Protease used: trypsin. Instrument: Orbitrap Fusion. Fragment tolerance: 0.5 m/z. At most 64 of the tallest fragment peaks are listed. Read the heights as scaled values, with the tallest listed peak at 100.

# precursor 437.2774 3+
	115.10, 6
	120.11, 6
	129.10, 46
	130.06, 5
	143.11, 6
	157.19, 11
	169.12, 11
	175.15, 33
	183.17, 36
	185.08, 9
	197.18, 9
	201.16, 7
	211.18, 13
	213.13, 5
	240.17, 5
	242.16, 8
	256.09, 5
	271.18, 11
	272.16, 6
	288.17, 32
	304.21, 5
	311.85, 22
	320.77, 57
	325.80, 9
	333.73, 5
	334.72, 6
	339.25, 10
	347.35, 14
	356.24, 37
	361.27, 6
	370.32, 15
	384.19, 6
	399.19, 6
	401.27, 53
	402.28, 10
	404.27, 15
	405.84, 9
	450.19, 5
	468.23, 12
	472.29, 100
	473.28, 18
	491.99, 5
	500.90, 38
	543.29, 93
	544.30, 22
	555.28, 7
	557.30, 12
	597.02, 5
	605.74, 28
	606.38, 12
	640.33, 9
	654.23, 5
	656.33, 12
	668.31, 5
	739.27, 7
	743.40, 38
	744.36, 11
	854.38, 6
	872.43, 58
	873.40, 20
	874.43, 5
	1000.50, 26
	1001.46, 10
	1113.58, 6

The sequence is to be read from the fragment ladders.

The neutral mass is 1308.810 Da for the 3+ precursor at m/z 437.2774.

The y ions, taken from the C-terminus, build up from water plus a proton (19.018):
y1 175.15: +156.13 = R
y2 288.17: +113.02 = L/I
y3 401.27: +113.10 = L/I
y4 472.29: +71.02 = A
y5 543.29: +71.00 = A
y6 656.33: +113.04 = L/I
y7 743.40: +87.07 = S
y8 872.43: +129.03 = E
y9 1000.50: +128.07 = K/Q
y10 1113.58: +113.08 = L/I
What remains between the final y ion and the whole peptide (MH+)? 196.24 = a gap that may be P + V (this step gives no order)

b ions in order from the N-terminus, measured from a proton (1.007):
b2 197.18: +196.17 = a gap that may be P + V (this step gives no order)
b ion 654.23: +457.05 = a gap, left open

What the steps support is [196.17 Da]L(K/Q)ESLAALLR; they leave the rest open. Any L could be I.

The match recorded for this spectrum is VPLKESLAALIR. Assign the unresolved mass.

Gap 196.17 -> VP (196.121)
The peptide's calculated mass is 1308.813 Da.

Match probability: 99%
Matched peaks:
a(2)	169.12
y(1)	175.15
b(2)	197.18
y(3)++	201.16
y(2)-NH3	271.18
y(2)	288.17
y(3)	401.27
y(3) iso1	402.28
y(11)+++	404.27
y(4)	472.29
y(4) iso1	473.28
y(9)++	500.90
y(5)	543.29
y(5) iso1	544.30
y(10)++	557.30
y(11)++	605.74
b(6)	654.23
y(6)	656.33
y(7)	743.40
y(7) iso1	744.36
y(8)	872.43
y(8) iso1	873.40
y(9)	1000.50
y(9) iso1	1001.46
y(10)	1113.58